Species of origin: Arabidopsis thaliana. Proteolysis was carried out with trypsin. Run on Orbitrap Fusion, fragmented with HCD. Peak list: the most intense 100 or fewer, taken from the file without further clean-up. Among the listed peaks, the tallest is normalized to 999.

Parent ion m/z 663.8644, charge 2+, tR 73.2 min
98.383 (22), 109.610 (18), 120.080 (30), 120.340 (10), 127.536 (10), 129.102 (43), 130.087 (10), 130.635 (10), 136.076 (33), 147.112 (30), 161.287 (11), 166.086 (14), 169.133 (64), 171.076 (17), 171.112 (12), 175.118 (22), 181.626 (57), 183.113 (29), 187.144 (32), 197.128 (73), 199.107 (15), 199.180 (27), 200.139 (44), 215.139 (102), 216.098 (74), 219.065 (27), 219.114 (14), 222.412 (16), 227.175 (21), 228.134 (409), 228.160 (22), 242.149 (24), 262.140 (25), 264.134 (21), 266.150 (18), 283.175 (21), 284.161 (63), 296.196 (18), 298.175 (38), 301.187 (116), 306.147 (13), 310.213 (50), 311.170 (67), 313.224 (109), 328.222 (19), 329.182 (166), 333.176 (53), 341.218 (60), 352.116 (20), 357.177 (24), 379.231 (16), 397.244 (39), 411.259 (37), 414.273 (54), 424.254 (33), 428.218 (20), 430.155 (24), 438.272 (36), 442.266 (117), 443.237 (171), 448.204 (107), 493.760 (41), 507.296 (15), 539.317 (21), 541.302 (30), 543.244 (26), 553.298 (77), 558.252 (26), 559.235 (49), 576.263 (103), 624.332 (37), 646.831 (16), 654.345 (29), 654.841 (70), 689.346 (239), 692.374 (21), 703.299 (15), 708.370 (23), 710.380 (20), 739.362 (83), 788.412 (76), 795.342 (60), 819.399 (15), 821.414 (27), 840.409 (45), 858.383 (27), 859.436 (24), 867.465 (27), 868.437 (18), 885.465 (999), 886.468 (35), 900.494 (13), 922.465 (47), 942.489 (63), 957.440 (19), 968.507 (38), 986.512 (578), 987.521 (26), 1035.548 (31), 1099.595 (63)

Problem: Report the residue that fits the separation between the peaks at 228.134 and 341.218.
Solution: The peaks are 113.084 apart, matching leucine or isoleucine (L/I) with residue mass 113.084.

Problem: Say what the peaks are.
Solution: 885.465 y_8, 986.512 y_9, 228.134 b_3, 689.346 y_6, 443.237 y_8++, 442.266 b_5, 313.224 a_4, 448.204 y_4, 576.263 y_5, 215.139 int IT, 553.298 int PVLQD, 788.412 y_7, 197.128 int PV, 169.133 int PV-CO, 1099.595 y_10, 341.218 b_4, 414.273 a_5, 333.176 y_3, 310.213 int PVL, 559.235 y_5-NH3, 200.139 a_3, 129.102 y_1-H2O, 493.760 y_9++, 298.175 int TPV, 968.507 y_9-H2O, 624.332 int PVLQDA, 411.259 int ITPV, 438.272 int PVLQ, 886.468 y_8 13C, 424.254 b_5-H2O, 187.144 int IT-CO, 541.302 y_10-H2O++, 147.112 y_1, 199.180 int LI-CO, 558.252 y_5-H2O, 987.521 y_9 13C, 262.140 y_2, 357.177 int LQD, 430.155 int QDAD, 242.149 int LQ, 227.175 int LI, 539.317 b_6, 328.222 int LIT, 868.437 y_8-NH3, 199.107 int TP, 171.112 int GL, 130.087 y_1-NH3

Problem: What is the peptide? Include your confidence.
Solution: GGLITPVLQDADK (prob. 0.99)

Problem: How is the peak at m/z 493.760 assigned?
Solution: The peak at m/z 493.760 is y_9++: the last 9 residues (TPVLQDADK), charge 2+.